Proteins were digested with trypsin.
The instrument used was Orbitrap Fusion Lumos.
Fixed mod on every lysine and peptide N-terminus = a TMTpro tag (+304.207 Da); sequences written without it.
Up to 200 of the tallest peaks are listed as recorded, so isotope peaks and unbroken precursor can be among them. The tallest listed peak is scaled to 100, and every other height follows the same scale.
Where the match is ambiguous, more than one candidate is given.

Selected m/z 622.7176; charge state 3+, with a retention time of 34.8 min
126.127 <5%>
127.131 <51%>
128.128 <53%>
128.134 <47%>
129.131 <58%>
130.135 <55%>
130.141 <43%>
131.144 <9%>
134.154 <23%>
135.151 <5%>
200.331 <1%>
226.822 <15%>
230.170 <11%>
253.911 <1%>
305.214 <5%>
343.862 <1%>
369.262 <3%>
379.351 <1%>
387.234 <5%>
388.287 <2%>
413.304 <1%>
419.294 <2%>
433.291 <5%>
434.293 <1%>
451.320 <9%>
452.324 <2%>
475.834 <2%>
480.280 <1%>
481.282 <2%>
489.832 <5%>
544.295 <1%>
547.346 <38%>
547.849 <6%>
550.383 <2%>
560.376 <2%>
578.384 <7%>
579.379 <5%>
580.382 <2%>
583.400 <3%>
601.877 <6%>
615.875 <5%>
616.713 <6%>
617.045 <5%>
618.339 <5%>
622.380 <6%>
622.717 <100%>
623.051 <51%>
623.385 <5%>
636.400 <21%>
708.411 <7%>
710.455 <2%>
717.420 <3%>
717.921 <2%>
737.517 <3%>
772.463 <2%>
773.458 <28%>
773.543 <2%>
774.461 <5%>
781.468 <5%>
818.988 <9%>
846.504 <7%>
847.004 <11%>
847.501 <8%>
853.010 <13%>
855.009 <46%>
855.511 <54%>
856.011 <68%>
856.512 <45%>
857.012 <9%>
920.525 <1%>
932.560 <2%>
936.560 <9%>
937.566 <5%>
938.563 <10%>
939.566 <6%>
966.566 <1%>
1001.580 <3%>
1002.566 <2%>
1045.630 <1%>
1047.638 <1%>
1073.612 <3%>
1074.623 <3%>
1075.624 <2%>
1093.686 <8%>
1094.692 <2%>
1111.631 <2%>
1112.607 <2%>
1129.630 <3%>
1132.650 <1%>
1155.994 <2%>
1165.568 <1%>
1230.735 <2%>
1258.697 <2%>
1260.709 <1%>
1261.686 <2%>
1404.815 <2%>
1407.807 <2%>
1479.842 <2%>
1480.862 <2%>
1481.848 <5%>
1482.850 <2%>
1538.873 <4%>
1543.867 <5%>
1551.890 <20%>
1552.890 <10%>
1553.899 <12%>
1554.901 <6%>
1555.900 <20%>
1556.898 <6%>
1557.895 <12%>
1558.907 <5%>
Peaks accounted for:
y1+: 451.320
y2+: 579.379
y3+: 636.400
y4+: 773.458
y4++: 387.234
y7+: 1129.630
b1+: 737.517
b1++: 369.262
b2++: 433.291
b3++: 489.832
b4+: 1093.686
b4++: 547.346
b5+: 1230.735
b5++: 615.875
b7++: 708.411
y7-NH3+: 1112.607
prec-H2O+++: 616.713
prec+++: 622.717
tag ion: 305.214
tag reporter: 126.127
tag reporter: 127.131
tag reporter: 128.128
tag reporter: 128.134
tag reporter: 129.131
tag reporter: 130.135
tag reporter: 130.141
tag reporter: 131.144
tag reporter: 134.154
tag reporter: 135.151
y1+ isotope: 452.324
b4++ isotope: 547.849
y2+ isotope: 580.382
prec-H2O+++ isotope: 617.045
prec+++ isotope: 623.051
prec+++ 2nd isotope: 623.385
y4+ isotope: 774.461
b4+ isotope: 1094.692
Proposed sequence: KQLDHGQK
Certainty: confident, 99%
PTMs: only the fixed ones | Elemental formula: C64[13C]21H143N17[15N]6O22 | Calculated monoisotopic mass: 1865.1305 Da | Cleavages seen: 7 of 7 | Residues whose order the peaks leave open: none